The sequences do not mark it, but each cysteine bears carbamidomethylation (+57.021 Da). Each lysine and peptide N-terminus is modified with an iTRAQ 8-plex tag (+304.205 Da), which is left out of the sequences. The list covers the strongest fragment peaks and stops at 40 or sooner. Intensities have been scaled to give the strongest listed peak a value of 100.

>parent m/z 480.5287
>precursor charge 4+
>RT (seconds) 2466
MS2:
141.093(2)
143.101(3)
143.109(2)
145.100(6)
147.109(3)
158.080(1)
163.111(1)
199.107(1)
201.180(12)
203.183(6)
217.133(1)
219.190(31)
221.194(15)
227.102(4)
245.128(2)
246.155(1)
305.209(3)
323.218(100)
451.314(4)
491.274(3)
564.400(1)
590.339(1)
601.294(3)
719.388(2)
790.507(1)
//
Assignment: GEVEAPELPEIK
Confidence: 90%
Also possible: -
PTMs: only the fixed ones; Monoisotopic mass: 1918.0873 Da; Protein's organism: Penaeus vannamei; Measured neutral mass: 1918.086 Da; Order not shown by the fragments: G1-E2, A5-L8, P9-E10
Peak labels:
- cleaved tag, 305.209
- y1, 451.314
- b2, 491.274
- y2, 564.400
- b3, 590.339
- b4, 719.388
- y4, 790.507

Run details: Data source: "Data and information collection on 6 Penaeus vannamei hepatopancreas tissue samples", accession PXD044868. The sample material stems from Penaeus vannamei. The sample: material: hepatopancreas; treatment: white spot syndrome virus infection; time: 12 h post infection. Enzymatic digestion was performed using trypsin. Source instrument: Q Exactive HF.